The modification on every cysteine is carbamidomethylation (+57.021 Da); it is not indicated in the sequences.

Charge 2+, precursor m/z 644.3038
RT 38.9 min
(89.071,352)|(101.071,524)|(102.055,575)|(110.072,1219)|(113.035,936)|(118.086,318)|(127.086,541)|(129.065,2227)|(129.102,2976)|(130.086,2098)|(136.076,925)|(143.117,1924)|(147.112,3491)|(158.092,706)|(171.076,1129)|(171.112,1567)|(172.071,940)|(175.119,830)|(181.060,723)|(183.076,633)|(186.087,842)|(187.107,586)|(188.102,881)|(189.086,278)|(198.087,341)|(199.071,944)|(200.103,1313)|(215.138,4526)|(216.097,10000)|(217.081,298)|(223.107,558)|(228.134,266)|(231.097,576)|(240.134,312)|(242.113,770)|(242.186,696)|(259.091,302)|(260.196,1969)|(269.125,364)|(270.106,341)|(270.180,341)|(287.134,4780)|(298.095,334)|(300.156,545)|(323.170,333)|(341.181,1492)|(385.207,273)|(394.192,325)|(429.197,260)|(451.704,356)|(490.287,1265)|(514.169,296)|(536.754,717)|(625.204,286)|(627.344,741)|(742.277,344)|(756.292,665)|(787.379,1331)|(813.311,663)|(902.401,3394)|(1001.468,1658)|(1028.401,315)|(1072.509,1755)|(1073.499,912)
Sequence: TNAVDCHTEIK
ID confidence: firm
Chemical formula: C52H86N16O20S
Calculated mass: 1286.5925 Da
Precursor error: +0.4 ppm
Explained intensity: 66%
Organism: Danio rerio
Precursor neutral mass: 1286.593 Da
Residues the ladder does not order: T1-N2, T8-E9
Ions assigned: 102.055 (imm E), 110.072 (imm H), 129.102 (y(1)-18), 130.086 (y(1)-17), 143.117 (internal-AV-28), 147.112 (y(1)), 158.092 (internal-NA-28), 171.112 (internal-AV), 186.087 (internal-NA), 188.102 (a(2)), 198.087 (b(2)-18), 199.071 (b(2)-17), 216.097 (b(2)), 231.097 (internal-TE), 242.186 (y(2)-18), 260.196 (y(2)), 269.125 (b(3)-18), 270.106 (b(3)-17), 287.134 (b(3)), 298.095 (internal-CH), 394.192 (y(6)(2+)), 451.704 (y(7)(2+)), 490.287 (y(4)), 514.169 (internal-DCHT), 536.754 (y(9)(2+)), 627.344 (y(5)), 787.379 (y(6)), 902.401 (y(7)), 1001.468 (y(8)), 1028.401 (b(9)), 1072.509 (y(9))

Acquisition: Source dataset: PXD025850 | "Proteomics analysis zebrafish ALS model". The analysed material came from Danio rerio. Conditions of this sample: material: whole larvae; time: 6 days post fertilization. Digestion enzyme: trypsin. Data acquired on Q Exactive.